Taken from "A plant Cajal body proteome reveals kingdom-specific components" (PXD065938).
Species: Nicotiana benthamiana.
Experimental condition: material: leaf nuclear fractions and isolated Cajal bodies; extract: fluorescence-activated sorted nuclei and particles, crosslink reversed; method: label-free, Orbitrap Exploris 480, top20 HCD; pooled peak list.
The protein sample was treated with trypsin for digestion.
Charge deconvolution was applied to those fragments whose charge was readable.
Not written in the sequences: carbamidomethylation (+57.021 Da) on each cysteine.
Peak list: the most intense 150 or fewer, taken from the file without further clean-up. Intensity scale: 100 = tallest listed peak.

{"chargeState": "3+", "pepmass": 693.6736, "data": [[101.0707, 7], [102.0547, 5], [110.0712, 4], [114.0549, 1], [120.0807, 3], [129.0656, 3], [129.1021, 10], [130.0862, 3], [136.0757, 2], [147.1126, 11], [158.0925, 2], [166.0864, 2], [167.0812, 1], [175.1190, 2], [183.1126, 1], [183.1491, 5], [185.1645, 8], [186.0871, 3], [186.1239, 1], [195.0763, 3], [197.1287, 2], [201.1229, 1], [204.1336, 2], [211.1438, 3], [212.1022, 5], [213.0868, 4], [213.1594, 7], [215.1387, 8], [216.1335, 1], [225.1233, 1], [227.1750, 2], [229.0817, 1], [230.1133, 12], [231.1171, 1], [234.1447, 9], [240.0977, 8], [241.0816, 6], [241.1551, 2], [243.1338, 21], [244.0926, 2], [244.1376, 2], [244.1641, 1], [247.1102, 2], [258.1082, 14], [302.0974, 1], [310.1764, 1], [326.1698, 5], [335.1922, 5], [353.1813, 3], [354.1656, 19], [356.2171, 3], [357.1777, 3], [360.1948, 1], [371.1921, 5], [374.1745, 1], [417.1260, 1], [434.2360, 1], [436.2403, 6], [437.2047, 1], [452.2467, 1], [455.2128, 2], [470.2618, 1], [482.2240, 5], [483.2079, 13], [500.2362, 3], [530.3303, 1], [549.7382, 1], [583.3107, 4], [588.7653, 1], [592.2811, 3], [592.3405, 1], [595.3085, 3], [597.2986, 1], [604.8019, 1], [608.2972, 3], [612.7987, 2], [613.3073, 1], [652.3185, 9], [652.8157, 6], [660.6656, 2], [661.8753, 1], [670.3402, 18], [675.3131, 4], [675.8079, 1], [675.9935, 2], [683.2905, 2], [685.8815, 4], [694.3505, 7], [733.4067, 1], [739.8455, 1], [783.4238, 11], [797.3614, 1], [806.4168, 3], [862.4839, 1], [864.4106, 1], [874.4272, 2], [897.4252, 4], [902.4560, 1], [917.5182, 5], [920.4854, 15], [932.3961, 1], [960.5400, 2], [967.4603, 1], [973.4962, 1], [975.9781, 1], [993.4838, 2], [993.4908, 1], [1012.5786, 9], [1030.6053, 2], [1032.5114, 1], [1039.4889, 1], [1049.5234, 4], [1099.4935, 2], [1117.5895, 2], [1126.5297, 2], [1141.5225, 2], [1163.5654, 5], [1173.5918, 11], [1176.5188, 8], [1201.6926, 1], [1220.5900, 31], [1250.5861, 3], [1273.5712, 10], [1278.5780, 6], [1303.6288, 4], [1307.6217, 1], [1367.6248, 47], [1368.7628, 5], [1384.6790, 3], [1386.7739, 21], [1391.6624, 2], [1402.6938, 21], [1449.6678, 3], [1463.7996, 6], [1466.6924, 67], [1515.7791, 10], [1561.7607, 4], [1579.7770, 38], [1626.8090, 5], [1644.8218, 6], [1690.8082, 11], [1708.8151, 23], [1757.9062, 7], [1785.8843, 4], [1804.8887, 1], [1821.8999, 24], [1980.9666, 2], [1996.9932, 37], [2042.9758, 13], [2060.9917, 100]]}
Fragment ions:
y1 +K	147.1126
y2 +S	234.1447
y3 +T	335.1922
y4 +T	436.2403
y5 +F	583.3107
y6 +S	670.3402
y7 +I	783.4238
y8 +H	920.4854
y9 +E	1049.5234
y10 +N	1163.5654
y11 +G	1220.5900
y12 +M(+15.99)	1367.6248
y13 +V	1466.6924
y14 +I	1579.7770
y15 +E	1708.8151
y16 +L	1821.8999
y17^2 +E	975.9781
b2 +QE	258.1082
b3 +L	371.1921
b4 +E	500.2362
y1-H2O	129.1021
y1-NH3	130.0862
y2-H2O	216.1335
y12-CH4SO	1303.6288
y12-H2O^2	675.3131
y13-CH4SO	1402.6938
y13-NH3	1449.6678
y14-CH4SO	1515.7791
y14-H2O	1561.7607
y15-CH4SO	1644.8218
y15-H2O	1690.8082
y16-CH4SO	1757.9062
y16-NH3	1804.8887
y17-NH3^2	967.4603
b2-H2O	240.0977
b2-NH3	241.0816
b3-H2O	353.1813
b3-NH3	354.1656
b4-H2O	482.2240
b4-NH3	483.2079
b5-H2O	595.3085
b10-H2O	1141.5225
b11-H2O	1278.5780
b12-H2O	1391.6624
b13-H2O^2	739.8455
a1	101.0707
a2	230.1133
int(IS-H2O)	183.1126
int(IV-CO)	185.1645
int(IS)	201.1229
int(IV)	213.1594
int(EL-CO)	215.1387
int(EL-H2O)	225.1233
int(EL)	243.1338
int(NE)	244.0926
int(VM(+15.99))	247.1102
int(LEI)	356.2171
int(IVM(+15.99))	360.1948
int(SFTT)	437.2047
immonium E	102.0547
immonium H	110.0712
immonium F	120.0807
a2 isotope	231.1171
int(EL) isotope	244.1376
Plausible peptides:
1) QELEIVM(+15.99)GNEHISFTTSK, confident
PTMs: oxidation on M7
Calculated mass: 2077.9990 Da
Precursor mass error: -0.0 ppm
Matched intensity: 60%
Bond coverage: 17 of 17
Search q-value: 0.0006